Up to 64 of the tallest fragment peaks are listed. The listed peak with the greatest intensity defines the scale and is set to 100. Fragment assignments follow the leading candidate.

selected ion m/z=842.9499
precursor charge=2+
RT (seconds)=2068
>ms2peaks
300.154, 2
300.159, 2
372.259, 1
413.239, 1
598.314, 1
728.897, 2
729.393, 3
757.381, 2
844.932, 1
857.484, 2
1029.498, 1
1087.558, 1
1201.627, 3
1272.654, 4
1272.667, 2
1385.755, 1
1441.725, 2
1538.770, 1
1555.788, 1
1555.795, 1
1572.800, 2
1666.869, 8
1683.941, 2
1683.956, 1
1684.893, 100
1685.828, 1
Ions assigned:
y3 +KPK	372.259
y7	729.393
y8 +K	857.484
y10 +TE	1087.558
y11 +N	1201.627
y12 +A	1272.654
y13 +I	1385.755
y14++ +A	728.897
b3 +IDA	300.154
b4 +I	413.239
b6 +AN	598.314
b14	1441.725
b15 +P	1538.770
prec	1684.893
Match: IDAIANTEKGANDKPK [firm]
Calculated monoisotopic mass: 1683.8792 Da; Precursor error: +3.6 ppm; Explained intensity: 83%; Precursor neutral mass: 1683.885 Da; Order not shown by the fragments: I1-D2, T7-E8, G10-D13

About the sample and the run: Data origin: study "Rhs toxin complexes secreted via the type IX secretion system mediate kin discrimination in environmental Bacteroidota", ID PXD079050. The sample was prepared from Chryseobacterium nematophagum. Conditions of this sample: material: culture supernatant (secreted proteins); time: overnight culture; extract: TCA precipitation. The enzyme used for digestion was trypsin. The data come from timsTOF HT.